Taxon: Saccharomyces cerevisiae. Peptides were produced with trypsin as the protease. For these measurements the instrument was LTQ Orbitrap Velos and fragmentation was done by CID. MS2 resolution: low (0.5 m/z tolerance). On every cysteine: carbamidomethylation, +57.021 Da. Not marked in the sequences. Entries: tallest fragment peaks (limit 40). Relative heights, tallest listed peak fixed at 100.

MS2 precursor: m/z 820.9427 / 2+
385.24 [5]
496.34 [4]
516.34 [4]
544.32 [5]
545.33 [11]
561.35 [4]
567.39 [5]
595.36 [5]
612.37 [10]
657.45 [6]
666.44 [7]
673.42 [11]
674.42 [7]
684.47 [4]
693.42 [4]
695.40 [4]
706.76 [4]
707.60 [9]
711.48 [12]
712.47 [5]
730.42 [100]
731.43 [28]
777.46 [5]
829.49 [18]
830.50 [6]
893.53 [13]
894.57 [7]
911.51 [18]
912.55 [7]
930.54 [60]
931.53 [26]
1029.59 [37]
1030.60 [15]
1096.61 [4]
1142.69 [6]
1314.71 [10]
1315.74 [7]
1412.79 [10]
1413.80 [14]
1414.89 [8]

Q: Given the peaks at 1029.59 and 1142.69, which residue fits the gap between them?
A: The two peaks differ by 113.10; this matches leucine or isoleucine (L/I), residue mass 113.08.

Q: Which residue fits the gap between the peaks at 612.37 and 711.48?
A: The difference is 99.11, which corresponds to valine (V), residue mass 99.07.

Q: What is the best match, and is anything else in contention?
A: VQVGDIVTVGQCRPI - 0.99

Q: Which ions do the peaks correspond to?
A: 730.42: y6+, 930.54: y8+, 1029.59: y9+, 731.43: y6+ isotope, 931.53: y8+ isotope, 829.49: y7+, 911.51: b9+, 1030.60: y9+ isotope, 1413.80: y13+, 893.53: b9-H2O+, 711.48: b7+, 545.33: y4+, 673.42: y5+, 612.37: b6+, 1314.71: y12+, 1412.79: b13+, 707.60: y13++, 1414.89: y13+ isotope, 1315.74: y12+ isotope, 830.50: y7+ isotope, 1142.69: y10+, 385.24: y3+, 595.36: b6-NH3+, 1096.61: b11+, 693.42: b7-H2O+

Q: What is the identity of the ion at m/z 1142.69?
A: The peak at m/z 1142.69 is the ion y10+, which here means the last 10 residues (IVTVGQCRPI), charge 1+.

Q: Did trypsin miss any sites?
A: Zero missed sites.

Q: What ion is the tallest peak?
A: The ion y6+ gives the peak at m/z 730.42; it corresponds to the last 6 residues (GQCRPI), charge 1+.